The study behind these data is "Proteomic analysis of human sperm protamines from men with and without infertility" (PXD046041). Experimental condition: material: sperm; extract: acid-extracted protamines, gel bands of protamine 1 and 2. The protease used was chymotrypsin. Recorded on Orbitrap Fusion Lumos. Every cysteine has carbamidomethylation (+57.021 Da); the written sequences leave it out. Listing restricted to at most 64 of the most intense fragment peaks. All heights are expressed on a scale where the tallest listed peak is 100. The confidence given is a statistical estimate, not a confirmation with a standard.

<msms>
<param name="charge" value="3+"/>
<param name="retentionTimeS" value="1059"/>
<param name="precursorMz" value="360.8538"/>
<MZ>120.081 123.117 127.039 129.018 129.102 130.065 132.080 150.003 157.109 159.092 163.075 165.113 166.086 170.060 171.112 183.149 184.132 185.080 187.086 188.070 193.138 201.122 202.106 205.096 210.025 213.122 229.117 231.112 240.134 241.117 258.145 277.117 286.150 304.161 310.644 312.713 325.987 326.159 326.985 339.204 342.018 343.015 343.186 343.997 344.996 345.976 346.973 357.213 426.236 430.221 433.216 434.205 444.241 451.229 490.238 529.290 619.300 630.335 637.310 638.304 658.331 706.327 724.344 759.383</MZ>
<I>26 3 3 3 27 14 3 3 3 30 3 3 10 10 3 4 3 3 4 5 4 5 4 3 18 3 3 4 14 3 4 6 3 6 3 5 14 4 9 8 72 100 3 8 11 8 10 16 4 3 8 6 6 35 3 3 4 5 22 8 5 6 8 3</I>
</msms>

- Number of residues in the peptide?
  The peptide has 8 residues.

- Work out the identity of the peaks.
  m/z 166.086: y1
m/z 451.229: y3
m/z 637.310: y4
m/z 724.344: y5
m/z 258.145: b2
m/z 357.213: b3
m/z 444.241: b4
m/z 277.117: y2-H2O
m/z 433.216: y3-H2O
m/z 434.205: y3-NH3
m/z 619.300: y4-H2O
m/z 310.644: y4-NH3(2+)
m/z 706.327: y5-H2O
m/z 240.134: b2-H2O
m/z 241.117: b2-NH3
m/z 339.204: b3-H2O
m/z 426.236: b4-H2O
m/z 430.221: int SWR
m/z 529.290: int VSWR
m/z 120.081: imm. F
m/z 159.092: imm. W

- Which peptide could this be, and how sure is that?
  KEVSWREF
Estimated confidence: 0.99

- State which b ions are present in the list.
  b2, b3 and b4.

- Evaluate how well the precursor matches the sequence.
  m/z (calc) = 360.8539; error = -0.4 ppm.

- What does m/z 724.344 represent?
  m/z 724.344 is labelled y5, which refers to the last 5 residues (SWREF), charge 1+.

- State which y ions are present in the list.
  y1, y3, y4 and y5.